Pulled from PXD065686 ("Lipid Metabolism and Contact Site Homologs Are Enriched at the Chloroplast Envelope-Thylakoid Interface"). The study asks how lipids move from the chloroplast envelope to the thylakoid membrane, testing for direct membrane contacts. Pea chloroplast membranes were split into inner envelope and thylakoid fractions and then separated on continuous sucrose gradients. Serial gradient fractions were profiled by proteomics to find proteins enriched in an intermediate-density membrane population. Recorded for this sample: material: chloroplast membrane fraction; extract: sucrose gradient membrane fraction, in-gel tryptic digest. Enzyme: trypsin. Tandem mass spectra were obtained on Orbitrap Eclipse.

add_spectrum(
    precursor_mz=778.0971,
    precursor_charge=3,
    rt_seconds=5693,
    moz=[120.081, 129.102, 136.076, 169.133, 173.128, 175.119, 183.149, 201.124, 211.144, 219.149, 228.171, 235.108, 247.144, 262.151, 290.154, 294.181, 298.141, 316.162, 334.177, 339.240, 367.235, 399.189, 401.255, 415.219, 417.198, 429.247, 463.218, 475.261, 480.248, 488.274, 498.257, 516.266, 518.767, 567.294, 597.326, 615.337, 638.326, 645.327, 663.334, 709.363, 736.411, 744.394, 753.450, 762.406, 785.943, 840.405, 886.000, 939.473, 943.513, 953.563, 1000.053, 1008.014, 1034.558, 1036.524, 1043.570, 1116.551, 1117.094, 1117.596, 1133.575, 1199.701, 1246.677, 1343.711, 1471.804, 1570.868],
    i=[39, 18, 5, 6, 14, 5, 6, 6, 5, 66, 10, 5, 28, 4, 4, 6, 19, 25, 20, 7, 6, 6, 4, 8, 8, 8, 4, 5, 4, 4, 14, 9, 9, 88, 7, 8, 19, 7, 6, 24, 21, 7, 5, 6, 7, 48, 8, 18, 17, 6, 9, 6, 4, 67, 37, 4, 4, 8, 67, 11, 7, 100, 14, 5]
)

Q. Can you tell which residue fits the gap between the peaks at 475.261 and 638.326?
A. The gap comes to 163.065. The residue that fits is tyrosine (Y), residue mass 163.063.

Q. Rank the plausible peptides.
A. VFSIDTVVKPLPPVMAYNVSR
Match confidence: confident, 99%
Runners-up: none in contention

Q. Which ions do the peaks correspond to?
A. {"y12": 1343.711, "y10 2+": 567.294, "y9": 1036.524, "y10": 1133.575, "a2": 219.149, "y7": 840.405, "F immonium": 120.081, "y19 2+": 1043.570, "b2": 247.144, "b3-H2O": 316.162, "y6": 709.363, "y13 2+": 736.411, "b3": 334.177, "y5": 638.326, "y8": 939.473, "y17 2+": 943.513, "int SI-CO": 173.128, "y13": 1471.804, "b11": 1199.701, "int VK": 228.171, "y18 2+": 1000.053, "y9 2+": 518.767, "int DTVV": 415.219, "int SIDT": 417.198, "b4-H2O": 429.247, "y20 2+ isotope": 1117.596, "y16 2+": 886.000, "int KPL": 339.240, "b6-H2O": 645.327, "y14 2+": 785.943, "y11": 1246.677, "b7-H2O": 744.394, "int PL-CO": 183.149, "int SI": 201.124, "int PPV": 294.181, "b7": 762.406, "b6": 663.334, "y4": 475.261, "y14": 1570.868, "int FS": 235.108, "Y immonium": 136.076, "int PL": 211.144, "y1": 175.119, "int FSID": 463.218, "y10-NH3": 1116.551, "y19-H2O 2+": 1034.558, "y20 2+": 1117.094, "y2": 262.151}